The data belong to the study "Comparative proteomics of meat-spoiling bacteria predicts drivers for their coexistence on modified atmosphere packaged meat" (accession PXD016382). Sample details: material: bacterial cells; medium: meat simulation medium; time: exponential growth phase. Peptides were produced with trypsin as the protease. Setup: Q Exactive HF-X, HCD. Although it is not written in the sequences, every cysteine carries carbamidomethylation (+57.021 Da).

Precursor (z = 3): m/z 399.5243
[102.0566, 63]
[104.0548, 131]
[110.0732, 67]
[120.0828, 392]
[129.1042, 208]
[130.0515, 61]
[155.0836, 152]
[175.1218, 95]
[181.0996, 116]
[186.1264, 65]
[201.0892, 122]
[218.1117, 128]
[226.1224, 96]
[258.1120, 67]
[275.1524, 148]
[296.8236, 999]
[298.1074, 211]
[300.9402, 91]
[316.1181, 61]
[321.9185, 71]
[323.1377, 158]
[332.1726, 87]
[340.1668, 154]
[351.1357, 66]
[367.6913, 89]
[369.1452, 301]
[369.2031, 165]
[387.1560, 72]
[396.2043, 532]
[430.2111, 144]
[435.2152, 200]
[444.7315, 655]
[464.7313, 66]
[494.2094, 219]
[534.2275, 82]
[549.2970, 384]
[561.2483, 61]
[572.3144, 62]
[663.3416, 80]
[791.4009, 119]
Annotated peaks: {"175.1218": "y1 +R", "494.2094": "y4 +GM(ox)D", "186.1264": "b2 +GK", "572.3144": "b6", "561.2483": "y10-H2O^2+", "102.0566": "Imm-E", "104.0548": "Imm-M"}
Proposed sequence: GKIGSEMGM(ox)DR
Confidence in the match: highly likely
Not ruled out: none in contention
Mods: oxidation on M9; Monoisotopic mass: 1195.5325 Da; Precursor mass error: +15.5 ppm; Explained intensity: 10%; Backbone bonds with an ion: 4 of 10; Taxon: Brochothrix thermosphacta; Residues the ladder does not order: G1-K2, I3-E6, G8-D10